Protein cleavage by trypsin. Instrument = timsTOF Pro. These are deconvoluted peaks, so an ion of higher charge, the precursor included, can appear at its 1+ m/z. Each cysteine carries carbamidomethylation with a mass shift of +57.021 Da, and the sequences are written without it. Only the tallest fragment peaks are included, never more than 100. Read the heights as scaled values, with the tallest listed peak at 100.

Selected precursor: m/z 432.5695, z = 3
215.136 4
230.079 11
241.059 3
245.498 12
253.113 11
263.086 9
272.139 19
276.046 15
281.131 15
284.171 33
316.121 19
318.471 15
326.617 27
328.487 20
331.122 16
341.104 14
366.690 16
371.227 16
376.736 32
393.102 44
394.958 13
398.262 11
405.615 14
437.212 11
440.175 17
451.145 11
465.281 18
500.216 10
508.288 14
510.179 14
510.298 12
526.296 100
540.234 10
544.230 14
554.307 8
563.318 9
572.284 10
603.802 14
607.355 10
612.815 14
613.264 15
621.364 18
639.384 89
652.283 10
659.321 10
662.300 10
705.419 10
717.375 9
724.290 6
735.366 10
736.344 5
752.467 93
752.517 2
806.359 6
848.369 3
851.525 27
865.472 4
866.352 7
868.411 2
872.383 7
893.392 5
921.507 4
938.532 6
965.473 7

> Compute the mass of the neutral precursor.
By the relation M = (m/z − 1.00728) × 3, M is 1294.687 Da.

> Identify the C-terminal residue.
Lysine, K.

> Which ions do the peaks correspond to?
y2 +HK 284.17, y4 +EL 526.30, y5 +I 639.38, y6 +L 752.47, y6++ 376.74, y7 +V 851.53, b2 +ND 230.08, b5 +SQV 544.23, y4-H2O 508.29, y5-H2O 621.36, int. DSQ 331.12

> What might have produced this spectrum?
NDSQVLIELHK
Conf.: 0.99

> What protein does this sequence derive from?
Cdc42-interacting protein 4 (Trip10, Q8CJ53), residues 263 to 273.

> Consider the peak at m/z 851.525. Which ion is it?
At m/z 851.525: y7, corresponding to the last 7 residues (VLIELHK), charge 1+.